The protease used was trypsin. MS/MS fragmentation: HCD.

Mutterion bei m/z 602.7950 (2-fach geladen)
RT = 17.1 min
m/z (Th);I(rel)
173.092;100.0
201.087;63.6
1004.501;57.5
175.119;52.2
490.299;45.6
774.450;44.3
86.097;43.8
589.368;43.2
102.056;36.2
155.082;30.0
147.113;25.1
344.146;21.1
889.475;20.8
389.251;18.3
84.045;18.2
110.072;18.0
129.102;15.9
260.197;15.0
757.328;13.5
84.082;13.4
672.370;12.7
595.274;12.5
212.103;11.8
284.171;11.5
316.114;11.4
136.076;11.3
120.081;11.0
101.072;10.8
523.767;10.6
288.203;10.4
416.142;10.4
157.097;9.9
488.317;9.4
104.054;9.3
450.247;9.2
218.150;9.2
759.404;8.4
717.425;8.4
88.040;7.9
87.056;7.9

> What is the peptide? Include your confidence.
AEDDGQVTTIR
Probability: 0.99

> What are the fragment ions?
- 84.045: E-H2O immonium
- 86.097: L/I immonium
- 88.040: D immonium
- 101.072: Q immonium
- 102.056: E immonium
- 173.092: a2
- 175.119: y1
- 201.087: b2
- 288.203: y2
- 316.114: b3
- 389.251: y3
- 416.142: int(DDGQ)
- 490.299: y4
- 589.368: y5
- 717.425: y6
- 774.450: y7
- 889.475: y8
- 1004.501: y9

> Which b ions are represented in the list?
b2 and b3.

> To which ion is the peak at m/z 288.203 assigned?
Ion: y2. m/z: 288.203. Corresponds to the last 2 residues (IR), charge 1+.